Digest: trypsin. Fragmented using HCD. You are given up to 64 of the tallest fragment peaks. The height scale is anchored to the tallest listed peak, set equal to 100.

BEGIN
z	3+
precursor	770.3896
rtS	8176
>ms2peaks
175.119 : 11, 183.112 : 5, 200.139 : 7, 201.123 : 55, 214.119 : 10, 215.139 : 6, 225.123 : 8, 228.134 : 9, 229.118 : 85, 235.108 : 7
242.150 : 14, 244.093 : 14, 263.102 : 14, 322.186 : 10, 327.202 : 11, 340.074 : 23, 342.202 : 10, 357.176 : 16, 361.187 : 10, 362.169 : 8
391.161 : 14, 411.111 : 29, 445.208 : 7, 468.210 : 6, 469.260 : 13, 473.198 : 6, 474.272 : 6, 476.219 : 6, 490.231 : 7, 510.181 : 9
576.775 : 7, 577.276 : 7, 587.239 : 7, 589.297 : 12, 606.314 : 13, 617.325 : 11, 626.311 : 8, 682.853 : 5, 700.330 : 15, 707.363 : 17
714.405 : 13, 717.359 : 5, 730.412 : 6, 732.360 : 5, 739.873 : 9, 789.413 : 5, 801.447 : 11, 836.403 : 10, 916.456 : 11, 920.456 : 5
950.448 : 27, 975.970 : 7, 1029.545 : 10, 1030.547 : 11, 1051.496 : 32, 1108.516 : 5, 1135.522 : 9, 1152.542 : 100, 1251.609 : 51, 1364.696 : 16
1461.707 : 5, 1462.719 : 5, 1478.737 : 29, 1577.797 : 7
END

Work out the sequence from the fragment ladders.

With a charge of 3+, the precursor at m/z 770.3896 amounts to 2308.147 Da as a neutral molecule.

Stepping through the y ions from the C-terminus, beginning from water plus a proton (19.018):
y1 175.119: +156.101 = R
y2 322.186: +147.067 = F
y3 469.260: +147.074 = F
y4 606.314: +137.054 = H
y5 707.363: +101.049 = T
y6 836.403: +129.040 = E
y7 950.448: +114.045 = N
y8 1051.496: +101.048 = T
y9 1152.542: +101.046 = T
y10 1251.609: +99.067 = V
y11 1364.696: +113.087 = L/I
y12 1478.737: +114.041 = N
y13 1577.797: +99.060 = V
Final y -> MH+: 731.36 = a stretch of undetermined residues

Start at 1.007 (a proton) and follow the b series from the N-terminus:
b2 229.118: +228.111 = a gap that fits D + L/I, or E + V, or M + P (order open)
b3 342.202: +113.084 = L/I
b? 732.360: +390.158 = a stretch of undetermined residues

That gives <228.111>L<390.158>VNLVTTNETHFFR; these steps do not settle the rest. I and L are not distinguished.

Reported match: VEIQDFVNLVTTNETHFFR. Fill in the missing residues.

The gap of 228.111 is VE, calculated 228.111.
The gap of 390.158 is QDF, calculated 390.154.
The peptide's calculated mass is 2308.149 Da.

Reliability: near certain, 99%
What each peak is:
y_1 175.12
internal-NL-CO 200.14
a_2 201.12
internal-VN 214.12
internal-NL 228.13
b_2 229.12
internal-DF-CO 235.11
internal-IQ 242.15
internal-QD 244.09
internal-DF 263.10
y_2 322.19
internal-VNL 327.20
b_3 342.20
internal-IQD 357.18
internal-FVN 361.19
internal-DFV 362.17
internal-QDF 391.16
y_3 469.26
internal-FVNL 474.27
internal-QDFV 490.23
y_9++ 576.78
y_9++ M+1 577.28
y_4 606.31
y_10++ 626.31
y_11++ 682.85
y_5 707.36
b_6 732.36
y_12++ 739.87
y_13++ 789.41
y_6 836.40
y_15++ 920.46
y_7 950.45
y_16-NH3++ 975.97
y_8 1051.50
y_9-NH3 1135.52
y_9 1152.54
y_10 1251.61
y_11 1364.70
y_12-NH3 1461.71
y_12-NH3 M+1 1462.72
y_12 1478.74
y_13 1577.80